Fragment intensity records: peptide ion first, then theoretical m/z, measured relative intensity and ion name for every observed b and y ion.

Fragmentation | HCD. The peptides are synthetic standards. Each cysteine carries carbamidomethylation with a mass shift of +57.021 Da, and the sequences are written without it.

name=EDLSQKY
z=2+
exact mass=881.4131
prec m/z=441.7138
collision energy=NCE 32
mass/charge	int (%)	Ion
182.081	71.0	y1+
245.077	35.0	b2+
310.176	100.0	y2+
319.679	5.0	y5++
438.235	15.0	y3+
525.267	91.0	y4+
638.351	20.0	y5+
753.378	6.0	y6+

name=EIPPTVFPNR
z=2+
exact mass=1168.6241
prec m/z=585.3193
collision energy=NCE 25
mass/charge	int (%)	Ion
243.134	2.0	b2+
415.730	3.0	y7++
464.256	100.0	y8++
533.283	2.0	y4+
830.452	4.0	y7+
927.505	5.0	y8+

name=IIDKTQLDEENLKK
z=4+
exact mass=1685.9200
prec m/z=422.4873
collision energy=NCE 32
mass/charge	int (%)	Ion
147.113	57.0	y1+
227.175	19.0	b2+
251.671	9.0	y4++
275.208	65.0	y2+
316.192	3.0	y5++
380.714	16.0	y6++
388.292	31.0	y3+
438.227	18.0	y7++
449.249	8.0	y11+++
487.591	22.0	y12+++
494.769	12.0	y8++
502.335	54.0	y4+
525.286	9.0	y13+++
558.798	4.0	y9++
609.322	30.0	y10++
631.377	51.0	y5+
673.370	40.0	y11++
699.404	9.0	b6+
730.883	94.0	y12++
760.420	66.0	y6+
875.447	100.0	y7+
988.531	57.0	y8+
1116.589	14.0	y9+
1217.637	26.0	y10+

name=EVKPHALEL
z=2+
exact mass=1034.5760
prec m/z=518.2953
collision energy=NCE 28
mass/charge	int (%)	Ion
132.102	58.3	y1+
229.118	25.0	b2+
261.145	52.8	y2+
296.166	2.8	b5++
331.685	25.0	b6++
357.213	5.6	b3+
374.229	41.7	y3+
388.227	36.1	b7++
404.240	19.4	y7++
445.266	8.3	y4+
452.748	100.0	b8++
453.774	25.0	y8++
454.266	13.9	b4+
582.325	19.4	y5+
591.325	22.2	b5+
662.362	30.6	b6+
679.377	75.0	y6+
775.446	41.7	b7+
807.472	66.7	y7+
904.489	22.2	b8+

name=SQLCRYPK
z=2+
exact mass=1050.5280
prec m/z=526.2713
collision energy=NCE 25
mass/charge	int (%)	Ion
147.113	78.0	y1+
216.098	67.0	b2+
244.166	59.0	y2+
329.182	12.0	b3+
418.726	21.0	y6++
453.219	16.0	b7++
482.755	13.0	y7++
563.330	10.0	y4+
645.314	18.0	b5+
723.361	57.0	y5+
808.377	66.0	b6+
836.445	100.0	y6+

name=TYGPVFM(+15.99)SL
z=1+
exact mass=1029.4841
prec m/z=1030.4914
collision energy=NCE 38
mass/charge	int (%)	Ion
132.102	6.0	y1+
219.134	37.0	y2+
265.118	75.0	b2+
322.140	100.0	b3+
366.169	70.0	y3+
419.193	14.0	b4+
513.238	26.0	y4+
518.261	21.0	b5+
709.359	23.0	y6+
766.380	8.0	y7+

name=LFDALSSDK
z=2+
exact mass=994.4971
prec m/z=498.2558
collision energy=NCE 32
mass/charge	int (%)	Ion
147.113	5.0	y1+
261.160	10.0	b2+
262.140	7.0	y2+
349.172	11.0	y3+
376.187	9.0	b3+
436.204	28.0	y4+
447.224	3.0	b4+
549.288	15.0	y5+
620.325	23.0	y6+
735.352	100.0	y7+
882.420	43.0	y8+